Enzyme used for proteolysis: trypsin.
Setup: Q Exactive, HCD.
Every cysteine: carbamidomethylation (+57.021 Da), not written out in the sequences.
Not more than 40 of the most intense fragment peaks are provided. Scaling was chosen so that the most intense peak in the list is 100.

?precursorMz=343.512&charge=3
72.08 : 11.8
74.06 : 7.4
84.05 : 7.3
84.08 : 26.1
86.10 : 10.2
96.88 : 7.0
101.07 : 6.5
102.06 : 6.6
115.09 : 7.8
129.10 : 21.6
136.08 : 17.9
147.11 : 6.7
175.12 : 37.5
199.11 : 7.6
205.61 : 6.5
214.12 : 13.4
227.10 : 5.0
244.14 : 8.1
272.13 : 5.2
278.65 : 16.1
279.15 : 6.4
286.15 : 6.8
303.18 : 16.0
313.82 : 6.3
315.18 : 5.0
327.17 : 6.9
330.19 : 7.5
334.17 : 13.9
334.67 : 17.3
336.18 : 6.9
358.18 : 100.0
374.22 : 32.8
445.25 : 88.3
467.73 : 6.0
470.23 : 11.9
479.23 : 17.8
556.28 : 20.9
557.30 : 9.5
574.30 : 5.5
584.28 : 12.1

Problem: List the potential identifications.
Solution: SRNPEAAQR
Est. probability: 0.99

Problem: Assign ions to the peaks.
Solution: 175.12 y1; 303.18 y2; 374.22 y3; 445.25 y4; 574.30 y5; 336.18 y6 2+; 244.14 b2; 358.18 b3; 584.28 b5; 286.15 y2-NH3; 556.28 y5-H2O; 278.65 y5-H2O 2+; 327.17 y6-H2O 2+; 330.19 a3; 199.11 int PE-CO; 227.10 int PE; 84.05 imm(E-H2O); 101.07 imm(Q); 102.06 imm(E)